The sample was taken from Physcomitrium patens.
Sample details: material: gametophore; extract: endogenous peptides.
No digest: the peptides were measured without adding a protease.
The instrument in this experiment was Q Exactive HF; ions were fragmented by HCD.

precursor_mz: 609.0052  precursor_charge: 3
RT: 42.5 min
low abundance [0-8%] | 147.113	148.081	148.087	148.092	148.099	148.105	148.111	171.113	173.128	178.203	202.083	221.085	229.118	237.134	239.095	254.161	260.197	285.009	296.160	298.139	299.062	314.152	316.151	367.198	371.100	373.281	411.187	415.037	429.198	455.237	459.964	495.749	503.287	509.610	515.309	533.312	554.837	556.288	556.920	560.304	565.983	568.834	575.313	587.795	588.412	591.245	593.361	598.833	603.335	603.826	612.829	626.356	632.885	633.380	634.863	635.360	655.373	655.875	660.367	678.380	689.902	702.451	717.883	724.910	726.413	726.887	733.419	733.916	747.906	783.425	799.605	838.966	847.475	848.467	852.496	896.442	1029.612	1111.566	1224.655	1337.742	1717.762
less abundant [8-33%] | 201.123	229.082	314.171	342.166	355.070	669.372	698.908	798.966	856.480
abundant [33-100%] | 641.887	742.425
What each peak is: y1 +K = 147.11, y2 +L = 260.20, y3 +L = 373.28, y5 +SK = 588.41, y6 +N = 702.45, y9 +PMV = 1029.61, y9 2+ = 515.31, y10 2+ +R = 593.36, y11 2+ +P = 641.89, y12 2+ +N = 698.91, y13 2+ +S = 742.43, y14 2+ +I = 798.97, y15 2+ +D = 856.48, b2 +(+42.01)-AD = 229.08, b3 +I = 342.17, b4 +S = 429.20, y11-H2O 2+ = 632.89, y11-NH3 2+ = 633.38, y12-H2O 2+ = 689.90, y13-H2O 2+ = 733.42, y13-NH3 2+ = 733.92, y15-H2O 2+ = 847.48, b4-H2O = 411.19, a3 = 314.17, prec-NH3 3+ = 603.34, internal IS-CO = 173.13, internal IS = 201.12, internal SN = 202.08, internal DI = 229.12, internal PR = 254.16, internal DIS-H2O = 298.14, internal DIS = 316.15, internal SNPR = 455.24
Ranking:
1. (+42.01)-ADISNPRPMVNSKLLK - 0.99
Mods: acetylation on the N-terminus; Chemical formula: C79H137N23O24S; Calculated monoisotopic mass: 1823.9928 Da; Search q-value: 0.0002; Source protein: Replication factor A protein 3 (LOC112278338, A9RQK1); Organism: Physcomitrium patens; Observed mass: 1823.994 Da; Stretches of unproven order: P8-V10, S12-K13